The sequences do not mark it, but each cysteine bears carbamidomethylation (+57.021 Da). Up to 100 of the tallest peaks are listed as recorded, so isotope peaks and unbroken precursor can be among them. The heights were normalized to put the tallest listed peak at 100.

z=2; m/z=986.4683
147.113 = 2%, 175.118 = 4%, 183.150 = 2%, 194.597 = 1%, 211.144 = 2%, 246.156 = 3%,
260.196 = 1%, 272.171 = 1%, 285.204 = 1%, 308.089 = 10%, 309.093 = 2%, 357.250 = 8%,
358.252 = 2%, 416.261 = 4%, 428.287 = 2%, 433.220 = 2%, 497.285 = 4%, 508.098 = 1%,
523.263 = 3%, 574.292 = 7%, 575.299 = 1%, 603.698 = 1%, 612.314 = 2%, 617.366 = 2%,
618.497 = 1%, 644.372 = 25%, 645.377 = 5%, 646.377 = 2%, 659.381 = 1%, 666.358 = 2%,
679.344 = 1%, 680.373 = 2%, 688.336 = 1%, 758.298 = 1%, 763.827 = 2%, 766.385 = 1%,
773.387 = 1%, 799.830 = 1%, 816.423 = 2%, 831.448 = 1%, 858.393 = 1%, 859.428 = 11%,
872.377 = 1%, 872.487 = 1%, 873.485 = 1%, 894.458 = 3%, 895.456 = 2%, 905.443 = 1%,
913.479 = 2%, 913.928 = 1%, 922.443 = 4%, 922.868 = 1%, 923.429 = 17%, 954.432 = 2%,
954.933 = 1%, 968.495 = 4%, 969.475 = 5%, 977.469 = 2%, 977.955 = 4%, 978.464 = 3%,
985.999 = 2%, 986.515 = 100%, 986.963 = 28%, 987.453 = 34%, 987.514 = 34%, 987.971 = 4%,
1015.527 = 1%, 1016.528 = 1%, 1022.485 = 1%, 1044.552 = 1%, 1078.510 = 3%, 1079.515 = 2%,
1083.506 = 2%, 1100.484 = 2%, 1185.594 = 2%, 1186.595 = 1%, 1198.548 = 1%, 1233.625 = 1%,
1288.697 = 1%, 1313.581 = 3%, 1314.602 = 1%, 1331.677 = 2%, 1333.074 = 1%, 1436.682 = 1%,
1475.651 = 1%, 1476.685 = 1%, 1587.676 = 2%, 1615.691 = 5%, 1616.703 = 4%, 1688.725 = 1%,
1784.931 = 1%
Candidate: RKPDEINDDDDSGSAPLK [very high, 99%]
Chemical formula: C80H130N24O34
Theoretical neutral mass: 1970.9181 Da
Protein: Basigin (bsg, A0A0R4ICR8)
Organism: Danio rerio
Annotation:
| m/z | ion |
|---|---|
| 147.113 | y1 |
| 260.196 | y2 |
| 357.250 | y3 |
| 428.287 | y4 |
| 659.381 | y7 |
| 1475.651 | y14 |
| 285.204 | b2 |
| 497.285 | b4 |
| 968.495 | b8 |
| 1083.506 | b9 |
| 1198.548 | b10 |
| 1313.581 | b11 |
| 1615.691 | b15 |
| 763.827 | b14-H2O(2+) |
| 799.830 | b15-NH3(2+) |
| 977.469 | precursor-H2O(2+) |
| 977.955 | precursor-NH3(2+) |
| 358.252 | y3 M+1 |
| 978.464 | precursor-NH3(2+) M+1 |
| 1616.703 | b15 M+1 |

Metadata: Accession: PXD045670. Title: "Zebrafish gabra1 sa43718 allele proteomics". The sample was taken from Danio rerio. Sample conditions: material: whole brain homogenate. Proteins were proteolysed with trypsin. Acquired on Q Exactive.